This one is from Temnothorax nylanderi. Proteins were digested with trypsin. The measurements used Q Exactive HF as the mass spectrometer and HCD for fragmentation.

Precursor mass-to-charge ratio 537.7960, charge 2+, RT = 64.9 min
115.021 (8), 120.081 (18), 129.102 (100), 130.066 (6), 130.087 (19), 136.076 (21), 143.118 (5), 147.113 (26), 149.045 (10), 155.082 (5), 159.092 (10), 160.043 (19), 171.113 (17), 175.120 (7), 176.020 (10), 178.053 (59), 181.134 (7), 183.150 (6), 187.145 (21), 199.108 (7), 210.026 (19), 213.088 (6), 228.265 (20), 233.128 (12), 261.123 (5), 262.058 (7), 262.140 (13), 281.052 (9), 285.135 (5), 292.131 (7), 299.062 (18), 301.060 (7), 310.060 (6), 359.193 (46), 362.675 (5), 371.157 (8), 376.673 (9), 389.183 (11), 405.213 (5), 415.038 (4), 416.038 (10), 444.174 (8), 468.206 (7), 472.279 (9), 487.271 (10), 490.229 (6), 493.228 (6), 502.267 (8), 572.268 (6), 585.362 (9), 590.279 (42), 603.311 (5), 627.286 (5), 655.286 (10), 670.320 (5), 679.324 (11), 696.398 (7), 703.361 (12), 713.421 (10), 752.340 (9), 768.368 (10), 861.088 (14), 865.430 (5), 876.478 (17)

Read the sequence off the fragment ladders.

Precursor: m/z 537.7960; charge: 2+; neutral mass: 1073.577 Da.

Reading from the C-terminal end, the y series starts at water plus a proton (19.018):
y1 147.113: +128.095 = K
y2 262.140: +115.027 = D
y3 359.193: +97.053 = P
y4 472.279: +113.086 = L/I
y5 585.362: +113.083 = L/I
y6 713.421: +128.059 = Q
y7 876.478: +163.057 = Y
Gap between the last y ion and the whole peptide (MH+): 198.11 = a gap, perhaps P + T

We read the b series from the N-terminus, starting from a proton (1.007):
b2 199.108: +198.101 = a gap, perhaps P + T
b4 490.229: +291.121 = a gap, perhaps Q + Y
b5 603.311: +113.082 = L/I

That gives {198.101}YQLLPDK; these steps do not settle the rest. Any L could be I.

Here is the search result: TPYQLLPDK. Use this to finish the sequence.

- TP: calculated 198.100, observed 198.101
Total: 1073.576 Da calculated, 1073.577 Da from the precursor.

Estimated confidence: almost certain, 99%
Matched peaks:
129.102,y1-H2O+
130.087,y1-NH3+
136.076,immonium Y
147.113,y1+
171.113,a2+
199.108,b2+
262.140,y2+
359.193,y3+
389.183,internal-PYQ
405.213,internal-YQL
472.279,y4+
487.271,y8++
490.229,b4+
502.267,internal-PYQL
585.362,y5+
603.311,b5+
696.398,y6-NH3+
713.421,y6+
876.478,y7+